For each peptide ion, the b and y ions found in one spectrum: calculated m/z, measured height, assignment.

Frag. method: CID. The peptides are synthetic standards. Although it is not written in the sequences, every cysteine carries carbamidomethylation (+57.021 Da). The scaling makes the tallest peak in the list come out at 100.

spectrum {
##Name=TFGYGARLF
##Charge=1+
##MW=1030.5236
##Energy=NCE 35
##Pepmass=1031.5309
- 306.145	2 <b3>
- 435.271	4 <y3>
- 469.208	2 <b4>
- 526.230	2 <b5>
- 563.330	10 <y5>
- 597.267	3 <b6>
- 726.393	10 <y6>
- 753.368	100 <b7>
- 783.415	19 <y7>
- 866.452	45 <b8>
- 930.483	14 <y8>
}

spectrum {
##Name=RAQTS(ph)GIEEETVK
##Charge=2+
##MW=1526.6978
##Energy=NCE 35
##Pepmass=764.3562
- 228.146	11 <b2>
- 246.181	21 <y2>
- 347.229	41 <y3>
- 356.204	40 <b3>
- 397.681	9 <b7 2+>
- 424.224	9 <y7 2+>
- 452.735	9 <y8 2+>
- 457.252	24 <b4>
- 462.203	15 <b8 2+>
- 476.271	56 <y4>
- 536.234	45 <y9 2+>
- 591.245	18 <b10 2+>
- 605.314	70 <y5>
- 624.250	46 <b5>
- 641.769	33 <b11 2+>
- 650.787	38 <y11 2+>
- 681.272	16 <b6>
- 686.306	23 <y12 2+>
- 691.303	21 <b12 2+>
- 734.357	78 <y6>
- 794.356	36 <b7>
- 847.441	10 <y7>
- 904.462	100 <y8>
- 923.398	43 <b8>
- 1052.441	34 <b9>
- 1172.508	15 <y10>
- 1181.483	27 <b10>
- 1282.531	12 <b11>
- 1300.567	3 <y11>
- 1371.604	3 <y12>
- 1381.599	38 <b12>
}

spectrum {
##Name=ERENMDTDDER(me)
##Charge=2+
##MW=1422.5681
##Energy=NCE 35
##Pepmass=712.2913
- 318.177	76 <y2>
- 415.194	5 <b3>
- 433.204	16 <y3>
- 548.231	2 <y4>
- 647.770	27 <y10 2+>
- 649.279	35 <y5>
- 764.306	4 <y6>
- 775.304	28 <b6>
- 876.352	2 <b7>
- 895.346	3 <y7>
- 991.379	19 <b8>
- 1009.389	5 <y8>
- 1106.406	100 <b9>
- 1138.432	5 <y9>
- 1235.448	8 <b10>
}

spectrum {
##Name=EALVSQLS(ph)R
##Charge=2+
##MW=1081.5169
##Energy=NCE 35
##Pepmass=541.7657
- 175.119	2 <y1>
- 201.087	6 <b2>
- 314.171	12 <b3>
- 335.650	1 <y5 2+>
- 342.117	7 <y2>
- 385.184	12 <y6 2+>
- 413.239	15 <b4>
- 441.726	8 <y7 2+>
- 455.201	9 <y3>
- 477.244	1 <y8 2+>
- 500.271	3 <b5>
- 583.260	3 <y4>
- 628.330	1 <b6>
- 670.292	100 <y5>
- 741.414	3 <b7>
- 769.360	16 <y6>
- 882.444	4 <y7>
}

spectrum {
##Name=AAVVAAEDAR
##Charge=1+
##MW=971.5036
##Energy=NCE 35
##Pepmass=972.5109
- 341.218	36 <b4>
- 361.183	100 <y3>
- 412.255	72 <b5>
- 483.293	72 <b6>
- 490.226	12 <y4>
- 561.263	34 <y5>
- 612.335	47 <b7>
- 632.300	55 <y6>
- 727.362	71 <b8>
- 731.368	50 <y7>
- 798.399	37 <b9>
- 830.437	47 <y8>
- 901.474	18 <y9>
}

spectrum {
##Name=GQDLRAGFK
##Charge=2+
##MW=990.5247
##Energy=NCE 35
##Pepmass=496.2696
- 147.113	11 <y1>
- 186.087	29 <b2>
- 211.624	2 <y4 2+>
- 289.674	2 <y5 2+>
- 294.181	13 <y2>
- 301.114	31 <b3>
- 346.216	87 <y6 2+>
- 349.683	2 <b7 2+>
- 351.203	15 <y3>
- 403.730	46 <y7 2+>
- 414.198	8 <b4>
- 422.240	34 <y4>
- 423.217	9 <b8 2+>
- 467.759	39 <y8 2+>
- 570.299	29 <b5>
- 578.341	33 <y5>
- 641.337	16 <b6>
- 691.425	75 <y6>
- 698.358	29 <b7>
- 806.452	100 <y7>
- 845.426	94 <b8>
}

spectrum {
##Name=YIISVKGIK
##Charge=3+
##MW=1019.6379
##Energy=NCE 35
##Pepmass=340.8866
- 147.113	3 <y1>
- 260.197	3 <y2>
- 277.155	19 <b2>
- 316.211	9 <y6 2+>
- 317.218	3 <y3>
- 372.753	100 <y7 2+>
- 429.295	34 <y8 2+>
- 445.313	2 <y4>
- 544.382	1 <y5>
- 631.414	3 <y6>
}

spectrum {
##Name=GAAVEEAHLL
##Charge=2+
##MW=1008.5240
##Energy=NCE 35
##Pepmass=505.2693
- 200.103	20 <b3>
- 245.186	5 <y2>
- 299.171	24 <b4>
- 356.187	2 <y6 2+>
- 382.245	18 <y3>
- 383.180	6 <b8 2+>
- 405.721	9 <y7 2+>
- 428.214	15 <b5>
- 439.722	13 <b9 2+>
- 441.240	36 <y8 2+>
- 453.282	15 <y4>
- 476.759	6 <y9 2+>
- 557.257	9 <b6>
- 582.325	27 <y5>
- 628.294	11 <b7>
- 711.367	100 <y6>
- 765.353	10 <b8>
- 810.436	24 <y7>
- 878.437	12 <b9>
- 881.473	11 <y8>
}

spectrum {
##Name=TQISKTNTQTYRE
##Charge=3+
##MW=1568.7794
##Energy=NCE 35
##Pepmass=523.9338
- 230.114	22 <b2>
- 343.198	5 <b3>
- 399.193	1 <y6 2+>
- 430.230	1 <b4>
- 437.735	1 <b8 2+>
- 467.225	4 <y3>
- 501.764	6 <b9 2+>
- 506.738	11 <y8 2+>
- 568.273	7 <y4>
- 570.786	4 <y9 2+>
- 614.302	26 <y10 2+>
- 670.844	100 <y11 2+>
- 696.331	2 <y5>
- 711.870	8 <b12 2+>
- 734.873	2 <y12 2+>
- 773.415	1 <b7>
}

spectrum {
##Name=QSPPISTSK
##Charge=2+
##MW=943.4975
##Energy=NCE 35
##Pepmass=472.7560
- 216.098	9 <b2>
- 234.145	5 <y2>
- 335.193	9 <y3>
- 365.211	100 <y7 2+>
- 422.225	50 <y4>
- 535.309	5 <y5>
- 632.361	23 <y6>
- 729.414	32 <y7>
}

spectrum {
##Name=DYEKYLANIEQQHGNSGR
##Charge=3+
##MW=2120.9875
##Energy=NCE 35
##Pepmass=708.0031
- 279.098	17 <b2>
- 314.152	13 <y6 2+>
- 319.172	3 <y3>
- 408.140	10 <b3>
- 433.215	40 <y4>
- 442.210	10 <y8 2+>
- 490.237	33 <y5>
- 499.235	3 <b8 2+>
- 506.731	33 <y9 2+>
- 536.235	7 <b4>
- 555.777	7 <b9 2+>
- 563.273	70 <y10 2+>
- 620.298	13 <b10 2+>
- 627.296	30 <y6>
- 655.813	100 <y12 2+>
- 684.328	17 <b11 2+>
- 699.298	70 <b5>
- 748.357	7 <b12 2+>
- 755.354	17 <y7>
- 793.887	7 <y14 2+>
- 812.383	3 <b6>
- 816.886	10 <b13 2+>
- 845.397	7 <b14 2+>
- 857.935	87 <y15 2+>
- 883.413	17 <y8>
- 902.418	7 <b15 2+>
- 922.456	47 <y16 2+>
- 945.935	7 <b16 2+>
- 974.445	7 <b17 2+>
- 997.463	17 <b8>
- 1003.988	3 <y17 2+>
- 1012.456	10 <y9>
- 1110.547	13 <b9>
- 1239.589	3 <b10>
}

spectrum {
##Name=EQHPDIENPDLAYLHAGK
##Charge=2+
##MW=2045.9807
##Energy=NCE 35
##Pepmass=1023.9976
- 395.167	57 <b3>
- 412.230	43 <y4>
- 525.314	29 <y5>
- 607.247	29 <b5>
- 688.378	43 <y6>
- 720.331	29 <b6>
- 759.415	29 <y7>
- 849.374	43 <b7>
- 872.499	86 <y8>
- 886.916	100 <b15 2+>
- 950.945	43 <b17 2+>
- 959.476	29 <y17 2+>
- 963.417	43 <b8>
- 1084.579	71 <y10>
- 1175.496	29 <b10>
- 1198.621	43 <y11>
- 1327.664	29 <y12>
- 1440.748	29 <y13>
- 1635.765	29 <b14>
- 1652.828	43 <y15>
}

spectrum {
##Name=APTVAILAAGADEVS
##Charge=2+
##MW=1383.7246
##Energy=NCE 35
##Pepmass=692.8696
- 270.145	4 <b3>
- 369.213	9 <b4>
- 440.250	13 <b5>
- 449.188	13 <y4>
- 553.334	70 <b6>
- 577.246	48 <y6>
- 648.284	78 <y7>
- 666.419	83 <b7>
- 719.321	70 <y8>
- 737.456	57 <b8>
- 808.493	61 <b9>
- 832.405	57 <y9>
- 865.514	9 <b10>
- 936.551	22 <b11>
- 945.489	13 <y10>
- 1016.526	9 <y11>
- 1180.621	100 <b13>
}

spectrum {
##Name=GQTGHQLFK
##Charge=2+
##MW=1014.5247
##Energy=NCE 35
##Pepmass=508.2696
- 147.113	9 <y1>
- 186.087	24 <b2>
- 241.111	4 <b5 2+>
- 268.166	6 <y4 2+>
- 287.135	12 <b3>
- 294.181	45 <y2>
- 305.141	3 <b6 2+>
- 336.695	16 <y5 2+>
- 344.156	3 <b4>
- 361.683	4 <b7 2+>
- 365.206	6 <y6 2+>
- 407.265	73 <y3>
- 415.730	100 <y7 2+>
- 435.217	13 <b8 2+>
- 479.759	84 <y8 2+>
- 481.215	37 <b5>
- 535.324	28 <y4>
- 609.274	21 <b6>
- 672.383	28 <y5>
- 722.358	61 <b7>
- 729.404	61 <y6>
- 830.452	87 <y7>
- 869.426	73 <b8>
}